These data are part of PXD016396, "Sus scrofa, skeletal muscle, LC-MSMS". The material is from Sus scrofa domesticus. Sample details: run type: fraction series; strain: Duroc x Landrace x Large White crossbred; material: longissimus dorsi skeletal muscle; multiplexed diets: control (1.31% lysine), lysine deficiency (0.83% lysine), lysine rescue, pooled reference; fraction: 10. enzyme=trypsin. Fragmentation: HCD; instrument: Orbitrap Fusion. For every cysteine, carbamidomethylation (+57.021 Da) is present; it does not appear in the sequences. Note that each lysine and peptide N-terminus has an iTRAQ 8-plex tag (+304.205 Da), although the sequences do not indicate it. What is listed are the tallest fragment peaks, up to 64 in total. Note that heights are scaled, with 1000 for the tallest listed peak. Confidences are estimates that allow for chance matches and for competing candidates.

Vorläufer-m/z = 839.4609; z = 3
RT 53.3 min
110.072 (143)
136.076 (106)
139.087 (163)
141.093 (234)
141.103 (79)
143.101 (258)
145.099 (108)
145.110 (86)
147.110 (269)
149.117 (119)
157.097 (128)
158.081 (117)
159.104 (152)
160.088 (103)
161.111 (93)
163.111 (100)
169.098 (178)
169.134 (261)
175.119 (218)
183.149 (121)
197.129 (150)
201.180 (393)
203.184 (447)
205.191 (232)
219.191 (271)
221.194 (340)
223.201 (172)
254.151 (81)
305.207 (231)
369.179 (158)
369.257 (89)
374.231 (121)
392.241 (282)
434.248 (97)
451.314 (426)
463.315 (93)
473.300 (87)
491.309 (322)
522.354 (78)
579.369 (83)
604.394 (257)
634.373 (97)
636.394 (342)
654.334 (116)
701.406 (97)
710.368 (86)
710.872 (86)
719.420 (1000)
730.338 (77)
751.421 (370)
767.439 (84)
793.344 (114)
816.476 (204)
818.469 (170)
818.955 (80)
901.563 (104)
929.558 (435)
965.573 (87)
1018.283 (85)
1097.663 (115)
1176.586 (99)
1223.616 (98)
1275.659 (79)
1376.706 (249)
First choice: SVIDPIPAPVGDSNVDGGAK, high, 99%
Modified residues: only the fixed ones | Cleavages seen: 13 of 19 | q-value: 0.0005 | Stretches of unproven order: P7-A8, P9-V10, G11-V15
Fragment assignments:
  451.314 y1
  522.354 y2
  579.369 y3
  636.394 y4
  751.421 y5
  1223.616 y10
  710.368 y12++
  392.241 b1
  491.309 b2
  604.394 b3
  719.420 b4
  816.476 b5
  929.558 b6
  473.300 b2-H2O
  701.406 b4-H2O
  463.315 a2
  901.563 a6
  254.151 int. PVG
  710.872 y12++ isotope